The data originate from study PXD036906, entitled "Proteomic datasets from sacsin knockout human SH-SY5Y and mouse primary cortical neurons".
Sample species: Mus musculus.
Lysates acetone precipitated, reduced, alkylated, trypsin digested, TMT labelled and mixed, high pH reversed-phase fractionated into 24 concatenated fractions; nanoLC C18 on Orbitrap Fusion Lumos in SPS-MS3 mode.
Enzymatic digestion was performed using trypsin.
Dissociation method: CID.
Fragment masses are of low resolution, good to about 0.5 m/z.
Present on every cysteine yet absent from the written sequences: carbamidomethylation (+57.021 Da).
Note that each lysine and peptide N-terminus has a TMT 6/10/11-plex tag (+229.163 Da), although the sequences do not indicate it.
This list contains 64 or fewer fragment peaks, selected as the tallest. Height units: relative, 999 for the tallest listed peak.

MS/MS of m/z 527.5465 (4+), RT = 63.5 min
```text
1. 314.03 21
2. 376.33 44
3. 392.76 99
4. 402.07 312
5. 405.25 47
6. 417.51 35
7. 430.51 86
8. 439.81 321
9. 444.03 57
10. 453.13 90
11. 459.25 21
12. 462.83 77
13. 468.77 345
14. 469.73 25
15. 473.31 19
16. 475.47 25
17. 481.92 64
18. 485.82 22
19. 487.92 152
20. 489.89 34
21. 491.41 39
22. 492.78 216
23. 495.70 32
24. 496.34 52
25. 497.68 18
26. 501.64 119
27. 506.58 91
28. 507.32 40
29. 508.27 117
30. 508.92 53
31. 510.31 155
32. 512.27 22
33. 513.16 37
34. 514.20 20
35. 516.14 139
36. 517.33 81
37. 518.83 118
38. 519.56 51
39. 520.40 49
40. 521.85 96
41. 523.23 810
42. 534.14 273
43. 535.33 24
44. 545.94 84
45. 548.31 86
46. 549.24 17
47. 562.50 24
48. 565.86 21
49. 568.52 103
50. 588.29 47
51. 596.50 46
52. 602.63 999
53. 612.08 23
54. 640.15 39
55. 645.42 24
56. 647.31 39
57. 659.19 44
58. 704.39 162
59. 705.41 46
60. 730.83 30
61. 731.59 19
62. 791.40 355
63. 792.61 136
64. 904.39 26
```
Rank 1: STPGLRPQHLSGLEMVR, 0.99
Backbone bonds with an ion: 5 of 16 | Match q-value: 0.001 | Order not fixed by the main ion series: S1-H9, L13-E14, M15-R17
Ion assignments:
602.63,b9 2+
523.23,p-H2O 4+
791.40,y7
468.77,b11 3+
439.81,b10 3+
402.07,b9 3+
534.14,y4 or b8 2+
704.39,y6
487.92,b12 3+
568.52,b14 3+
453.13,y8 2+
405.25,y3
705.41,y6 M+1
647.31,y5
904.39,y8